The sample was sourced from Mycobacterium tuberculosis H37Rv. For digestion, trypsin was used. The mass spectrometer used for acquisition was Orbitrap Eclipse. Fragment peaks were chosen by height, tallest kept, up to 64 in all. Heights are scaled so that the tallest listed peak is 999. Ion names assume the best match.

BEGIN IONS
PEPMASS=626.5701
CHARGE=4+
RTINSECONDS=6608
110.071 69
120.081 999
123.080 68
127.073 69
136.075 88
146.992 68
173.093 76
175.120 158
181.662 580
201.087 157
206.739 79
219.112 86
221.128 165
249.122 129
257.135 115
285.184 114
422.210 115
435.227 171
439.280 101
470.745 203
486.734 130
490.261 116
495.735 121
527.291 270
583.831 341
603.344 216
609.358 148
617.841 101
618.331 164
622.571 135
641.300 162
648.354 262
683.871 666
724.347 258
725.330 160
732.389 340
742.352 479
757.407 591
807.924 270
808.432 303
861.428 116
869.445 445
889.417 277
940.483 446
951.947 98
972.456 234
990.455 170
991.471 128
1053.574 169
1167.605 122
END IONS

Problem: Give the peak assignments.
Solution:
- 110.071: imm H
- 120.081: imm F
- 173.093: internal AE-28
- 175.120: y(1)
- 201.087: internal AE
- 219.112: internal FA
- 221.128: internal TF-28
- 249.122: internal TF
- 435.227: y(7)^2
- 470.745: y(8)^2
- 486.734: b(9)-18^2
- 490.261: y(4)
- 495.735: b(9)^2
- 527.291: y(9)^2
- 583.831: y(10)^2
- 603.344: y(5)
- 641.300: b(6)
- 648.354: y(11)^2
- 683.871: y(12)^2
- 724.347: b(7)-18
- 725.330: b(7)-17
- 732.389: y(6)
- 742.352: b(7)
- 757.407: y(13)^2
- 807.924: y(14)^2
- 808.432: y(14)^2 iso1
- 869.445: y(7)
- 889.417: b(8)
- 940.483: y(8)
- 972.456: b(9)-18
- 990.455: b(9)
- 1053.574: y(9)

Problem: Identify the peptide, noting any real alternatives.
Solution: NDRPTGTFTFAELLAHELSVER, 99%

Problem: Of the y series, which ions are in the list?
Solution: y1, y4, y5, y6, y7, y8, y9, y10, y11, y12, y13 and y14.